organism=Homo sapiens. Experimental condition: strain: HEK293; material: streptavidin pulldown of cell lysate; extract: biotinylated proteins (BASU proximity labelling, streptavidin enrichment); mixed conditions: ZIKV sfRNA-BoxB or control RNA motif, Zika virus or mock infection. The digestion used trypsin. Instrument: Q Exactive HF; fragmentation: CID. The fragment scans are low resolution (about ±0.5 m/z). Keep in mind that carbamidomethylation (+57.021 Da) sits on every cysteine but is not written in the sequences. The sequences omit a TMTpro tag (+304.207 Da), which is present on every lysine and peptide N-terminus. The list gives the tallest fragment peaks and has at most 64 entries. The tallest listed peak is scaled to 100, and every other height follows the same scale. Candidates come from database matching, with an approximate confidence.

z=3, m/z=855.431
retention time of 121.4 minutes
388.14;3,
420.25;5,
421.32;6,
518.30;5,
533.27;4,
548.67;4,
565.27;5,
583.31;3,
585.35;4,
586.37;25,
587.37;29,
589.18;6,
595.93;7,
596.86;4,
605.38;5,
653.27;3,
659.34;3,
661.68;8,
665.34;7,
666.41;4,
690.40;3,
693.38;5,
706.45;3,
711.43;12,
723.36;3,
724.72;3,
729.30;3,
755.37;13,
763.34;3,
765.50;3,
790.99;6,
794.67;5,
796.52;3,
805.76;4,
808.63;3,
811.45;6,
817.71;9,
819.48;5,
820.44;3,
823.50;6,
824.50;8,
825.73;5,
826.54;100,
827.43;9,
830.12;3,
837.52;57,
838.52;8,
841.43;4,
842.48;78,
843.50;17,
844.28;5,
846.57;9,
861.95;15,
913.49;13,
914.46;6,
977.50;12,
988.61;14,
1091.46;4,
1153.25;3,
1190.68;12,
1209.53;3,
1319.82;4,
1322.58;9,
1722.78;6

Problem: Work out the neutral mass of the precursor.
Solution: It comes to 2563.271 Da, via (m/z − 1.00728) × 3.

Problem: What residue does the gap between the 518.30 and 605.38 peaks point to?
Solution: The difference is 87.08, which corresponds to serine (S), residue mass 87.03.

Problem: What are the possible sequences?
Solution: NVSTGDVNVEM(+15.99)NAAPGVDLTQL
Confidence: 99%
Runners-up: nothing close

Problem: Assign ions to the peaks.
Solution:
  518.30 b2
  587.37 b3-H2O
  589.18 y5
  605.38 b3
  706.45 b4
  763.34 b5
  790.99 b12++
  817.71 b13-H2O++
  824.50 y8-H2O
  826.54 b13++
  842.48 y8
  843.50 y8 13C
  861.95 b14++
  913.49 y9
  914.46 y9 13C
  977.50 b7
  988.61 b17++
  1091.46 b8
  1153.25 b20++
  1190.68 b9
  1722.78 b14

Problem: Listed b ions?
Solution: b2, b3, b4, b5, b7, b8, b9, b12, b13, b14, b17 and b20.

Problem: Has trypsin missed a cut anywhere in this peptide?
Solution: Zero.